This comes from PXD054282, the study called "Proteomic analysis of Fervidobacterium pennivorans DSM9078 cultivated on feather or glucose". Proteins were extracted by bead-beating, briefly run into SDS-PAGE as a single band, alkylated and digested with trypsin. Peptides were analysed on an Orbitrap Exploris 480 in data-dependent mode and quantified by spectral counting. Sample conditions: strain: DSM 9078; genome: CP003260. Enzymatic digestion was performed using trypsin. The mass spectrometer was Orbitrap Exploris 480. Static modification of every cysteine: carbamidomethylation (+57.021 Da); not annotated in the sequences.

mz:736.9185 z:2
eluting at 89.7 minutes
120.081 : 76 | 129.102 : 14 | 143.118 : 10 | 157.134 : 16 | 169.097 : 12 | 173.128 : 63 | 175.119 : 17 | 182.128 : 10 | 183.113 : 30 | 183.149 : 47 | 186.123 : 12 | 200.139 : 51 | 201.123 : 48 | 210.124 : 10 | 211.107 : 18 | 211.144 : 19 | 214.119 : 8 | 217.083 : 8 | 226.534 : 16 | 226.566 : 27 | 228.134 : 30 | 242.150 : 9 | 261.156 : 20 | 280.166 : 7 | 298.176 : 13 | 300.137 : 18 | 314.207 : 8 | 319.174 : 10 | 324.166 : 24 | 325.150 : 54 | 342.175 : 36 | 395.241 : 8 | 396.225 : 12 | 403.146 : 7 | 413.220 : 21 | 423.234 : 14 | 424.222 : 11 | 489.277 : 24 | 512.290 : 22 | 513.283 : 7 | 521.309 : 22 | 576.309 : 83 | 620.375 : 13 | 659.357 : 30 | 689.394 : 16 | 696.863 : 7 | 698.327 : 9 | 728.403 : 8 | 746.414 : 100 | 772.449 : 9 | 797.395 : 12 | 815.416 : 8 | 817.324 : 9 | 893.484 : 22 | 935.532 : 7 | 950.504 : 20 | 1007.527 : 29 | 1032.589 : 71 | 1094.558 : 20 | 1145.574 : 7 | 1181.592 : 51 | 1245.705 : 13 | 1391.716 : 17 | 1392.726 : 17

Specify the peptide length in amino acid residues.
13 amino acid residues.

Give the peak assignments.
261.156  y2
521.309  y4
620.375  y5
935.532  y8
1032.589  y9
1245.705  y11
228.134  b2
342.175  b3
129.102  y1-H2O
210.124  b2-H2O
211.107  b2-NH3
324.166  b3-H2O
325.150  b3-NH3
423.234  b4-H2O
424.222  b4-NH3
200.139  a2
728.403  precursor-NH3++
300.137  int PAM
413.220  int PAMI
512.290  int PAMIV
659.357  int PAMIVF
120.081  imm. F

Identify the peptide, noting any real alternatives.
QVNVPAMIVFINK - 99%

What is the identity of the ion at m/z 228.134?
mz=228.134; ion=b2; description=the first 2 residues (QV), charge 1+